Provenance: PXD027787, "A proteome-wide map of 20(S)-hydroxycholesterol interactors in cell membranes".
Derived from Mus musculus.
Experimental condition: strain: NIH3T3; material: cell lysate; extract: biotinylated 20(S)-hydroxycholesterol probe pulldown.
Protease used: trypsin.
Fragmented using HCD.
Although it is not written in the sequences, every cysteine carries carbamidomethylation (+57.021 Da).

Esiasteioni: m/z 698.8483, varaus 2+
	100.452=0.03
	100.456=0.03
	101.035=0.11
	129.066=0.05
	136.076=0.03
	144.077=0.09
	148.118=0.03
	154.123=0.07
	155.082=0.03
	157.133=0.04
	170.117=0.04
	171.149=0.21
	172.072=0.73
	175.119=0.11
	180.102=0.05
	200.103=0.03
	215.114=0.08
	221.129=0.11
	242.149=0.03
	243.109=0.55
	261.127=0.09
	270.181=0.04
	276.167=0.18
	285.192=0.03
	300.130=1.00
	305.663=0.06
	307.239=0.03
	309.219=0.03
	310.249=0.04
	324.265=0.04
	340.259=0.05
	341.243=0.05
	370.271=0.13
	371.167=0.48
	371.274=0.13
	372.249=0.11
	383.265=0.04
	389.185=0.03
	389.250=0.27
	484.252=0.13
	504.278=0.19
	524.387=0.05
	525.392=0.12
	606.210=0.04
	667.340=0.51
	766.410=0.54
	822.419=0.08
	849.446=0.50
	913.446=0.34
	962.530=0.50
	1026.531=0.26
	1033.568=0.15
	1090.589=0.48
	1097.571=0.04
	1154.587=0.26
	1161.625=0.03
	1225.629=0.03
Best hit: (+43.01)-GAAGALM(+15.99)VYDITR (0.90)
Error: +0.3 ppm
Matched intensity: 82%
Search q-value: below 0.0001
From protein: Ras-related protein Rab-14 (Rab14, Q91V41)
Measured neutral mass: 1395.682 Da
Residues the ladder does not order: none
Peaks accounted for: 300.130 b4; 172.072 b2; 243.109 b3; 766.410 y6; 667.340 y5; 962.530 y8-CH4SO; 849.446 y7-CH4SO; 371.167 b5; 1090.589 y10-CH4SO; 913.446 y7; 389.250 y3; 1154.587 y10; 1026.531 y8; 504.278 y4; 276.167 y2; 1033.568 y9-CH4SO; 484.252 b6; 101.035 b1; 175.119 y1; 261.127 int LM(+15.99); 144.077 a2; 215.114 a3; 129.066 int AG; 1097.571 y9; 242.149 int GAL; 389.185 int GALM(+15.99); 1225.629 y11; 136.076 Y immonium; 200.103 int AAG; 1161.625 y11-CH4SO